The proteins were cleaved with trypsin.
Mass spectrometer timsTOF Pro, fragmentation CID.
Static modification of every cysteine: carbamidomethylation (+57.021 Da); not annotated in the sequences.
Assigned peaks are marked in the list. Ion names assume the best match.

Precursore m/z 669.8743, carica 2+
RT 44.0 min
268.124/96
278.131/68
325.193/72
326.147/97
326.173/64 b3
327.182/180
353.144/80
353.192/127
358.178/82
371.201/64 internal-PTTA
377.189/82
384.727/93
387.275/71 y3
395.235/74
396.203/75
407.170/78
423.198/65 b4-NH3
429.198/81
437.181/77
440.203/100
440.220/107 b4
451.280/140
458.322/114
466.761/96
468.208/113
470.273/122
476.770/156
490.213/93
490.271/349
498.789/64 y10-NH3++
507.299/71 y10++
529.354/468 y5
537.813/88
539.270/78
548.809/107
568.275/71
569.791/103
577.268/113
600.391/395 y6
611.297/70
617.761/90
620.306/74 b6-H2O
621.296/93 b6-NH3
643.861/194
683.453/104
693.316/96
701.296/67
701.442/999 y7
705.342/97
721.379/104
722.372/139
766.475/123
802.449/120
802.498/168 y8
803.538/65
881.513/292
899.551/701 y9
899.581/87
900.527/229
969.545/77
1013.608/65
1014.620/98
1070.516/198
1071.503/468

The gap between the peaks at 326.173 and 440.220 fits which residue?
Subtraction gives 114.047, which matches the residue mass of asparagine (N) (114.043).

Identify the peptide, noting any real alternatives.
(-17.03)-QITNPTTAAAVIR, probability 99%

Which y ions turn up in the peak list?
y3, y5, y6, y7, y8, y9 and y10.

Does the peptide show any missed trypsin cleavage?
None were missed.

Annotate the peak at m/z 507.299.
Peak m/z 507.299 -> y10++: the last 10 residues (NPTTAAAVIR), charge 2+.

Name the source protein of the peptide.
Peroxidase 31 (PER31, Q9LHA7), residues 45 to 57 (shared; other genes: 1).